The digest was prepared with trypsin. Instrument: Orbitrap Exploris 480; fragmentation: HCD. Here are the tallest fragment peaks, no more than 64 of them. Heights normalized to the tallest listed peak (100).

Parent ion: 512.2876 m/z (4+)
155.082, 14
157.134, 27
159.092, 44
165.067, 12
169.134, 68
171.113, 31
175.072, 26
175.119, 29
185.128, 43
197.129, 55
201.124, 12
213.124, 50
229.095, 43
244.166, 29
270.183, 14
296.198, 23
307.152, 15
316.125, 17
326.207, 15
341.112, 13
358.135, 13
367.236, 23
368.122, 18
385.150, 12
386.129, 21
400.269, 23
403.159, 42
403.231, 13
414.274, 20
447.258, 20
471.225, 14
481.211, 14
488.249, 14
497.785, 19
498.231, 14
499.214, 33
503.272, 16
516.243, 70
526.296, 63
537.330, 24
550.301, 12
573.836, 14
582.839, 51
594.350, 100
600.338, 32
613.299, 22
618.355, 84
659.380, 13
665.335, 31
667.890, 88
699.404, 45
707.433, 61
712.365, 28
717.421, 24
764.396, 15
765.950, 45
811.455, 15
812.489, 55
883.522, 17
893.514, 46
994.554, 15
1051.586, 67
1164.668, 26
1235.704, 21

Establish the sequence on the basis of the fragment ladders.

Precursor m/z 512.2876, charge 4+, neutral mass 2045.121 Da.

Series: y; read from: C-terminus; start: water plus a proton (19.018):
y2 244.166: +225.148 = perhaps K + P (order unknown)
y3 400.269: +156.103 = R
y4 537.330: +137.061 = H
y5 594.350: +57.020 = G
y6 707.433: +113.083 = L/I
y7 893.514: +186.081 = W
y8 994.554: +101.040 = T
y9 1051.586: +57.032 = G
y10 1164.668: +113.082 = L/I
y11 1235.704: +71.036 = A
How far from the last y ion to MH+? 810.42 = an unresolved gap

Reading the b ions from the N-terminus, with a proton (1.007) as the start:
b2 175.072: +174.065 = a mass that would fit S + S
b 403.159: +228.087 = perhaps M + P, or N + N (order unknown)
b 516.243: +113.084 = L/I
b 613.299: +97.056 = P
b 712.365: +99.066 = V

Across the two ladders, b 712.365 to the complement of y 1235.704: 99.07 = V

So far the sequence reads <gap 174.065><gap 228.087>LPVVALGTWLGHR<gap 225.148>, with masses in place of the unread parts. L is written for L/I.

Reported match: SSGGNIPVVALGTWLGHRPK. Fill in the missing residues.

- SS: calculated 174.064, observed 174.065
- GGN: calculated 228.086, observed 228.087
- PK: calculated 225.148, observed 225.148
Total: 2045.117 Da calculated, 2045.121 Da from the precursor.

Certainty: 99%
Fragment assignments:
- 157.134: internal AL-CO
- 159.092: Imm-W
- 169.134: internal PV-CO
- 171.113: internal VA
- 175.072: b2
- 185.128: internal AL
- 197.129: internal PV
- 229.095: internal GGN
- 244.166: y2
- 270.183: internal VVA
- 296.198: internal PVV
- 316.125: internal SGGN
- 367.236: internal PVVA
- 385.150: b5-H2O
- 386.129: b5-NH3
- 400.269: y3
- 403.159: b5
- 447.258: y7++
- 488.249: a6
- 497.785: y8++
- 498.231: b6-H2O
- 499.214: b6-NH3
- 516.243: b6
- 526.296: y9++
- 537.330: y4
- 573.836: y10-H2O++
- 582.839: y10++
- 594.350: y5
- 613.299: b7
- 618.355: y11++
- 659.380: y12-NH3++
- 667.890: y12++
- 707.433: y6
- 712.365: b8
- 717.421: y13++
- 765.950: y14++
- 893.514: y7
- 994.554: y8
- 1051.586: y9
- 1164.668: y10
- 1235.704: y11